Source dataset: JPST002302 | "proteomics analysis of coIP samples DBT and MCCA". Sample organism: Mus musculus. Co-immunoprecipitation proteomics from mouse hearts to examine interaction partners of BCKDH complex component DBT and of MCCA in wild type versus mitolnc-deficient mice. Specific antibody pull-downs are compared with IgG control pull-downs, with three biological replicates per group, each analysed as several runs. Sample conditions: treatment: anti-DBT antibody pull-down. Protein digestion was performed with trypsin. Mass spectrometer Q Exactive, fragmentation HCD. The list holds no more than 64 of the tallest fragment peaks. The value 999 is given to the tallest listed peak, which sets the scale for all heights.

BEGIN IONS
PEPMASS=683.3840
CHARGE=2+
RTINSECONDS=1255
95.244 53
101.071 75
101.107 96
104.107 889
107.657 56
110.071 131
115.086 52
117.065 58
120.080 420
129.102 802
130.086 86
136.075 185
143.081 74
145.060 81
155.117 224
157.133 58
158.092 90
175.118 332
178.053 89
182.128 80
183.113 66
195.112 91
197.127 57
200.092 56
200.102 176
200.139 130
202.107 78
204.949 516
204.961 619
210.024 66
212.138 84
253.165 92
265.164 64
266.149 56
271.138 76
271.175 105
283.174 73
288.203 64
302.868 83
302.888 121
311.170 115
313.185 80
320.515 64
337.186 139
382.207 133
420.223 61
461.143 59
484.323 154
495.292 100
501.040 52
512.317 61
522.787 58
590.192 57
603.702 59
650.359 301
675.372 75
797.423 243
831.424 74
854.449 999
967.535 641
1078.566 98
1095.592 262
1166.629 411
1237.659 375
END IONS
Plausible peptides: {"KAAQLGFGGVYVR": "99%"}
Formula: C63H100N18O16
Monoisotopic mass: 1364.7565 Da
Backbone bonds with an ion: 8 of 12
Source protein: Isobutyryl-CoA dehydrogenase, mitochondrial (Acad8, Q9D7B6)
Protein's organism: Mus musculus
Measured neutral mass: 1364.753 Da
Stretches of unproven order: G8-V12
Matched peaks: y1 = 175.118; y6 = 650.359; y7 = 797.423; y8 = 854.449; y9 = 967.535; y10 = 1095.592; y11 = 1166.629; y12 = 1237.659; b2 = 200.139; b3 = 271.175; b5 = 512.317; y1-NH3 = 158.092; y3-NH3 = 420.223; y10-NH3 = 1078.566; b2-H2O = 182.128; b2-NH3 = 183.113; b3-H2O = 253.165; b4-NH3 = 382.207; b5-NH3 = 495.292; a1 = 101.107; a5 = 484.323; int(AA-CO) = 115.086; int(AA) = 143.081; int(AQ) = 200.102; int(AAQ) = 271.138; int(AQL) = 313.185; imm(Q) = 101.071; imm(F) = 120.080; imm(Y) = 136.075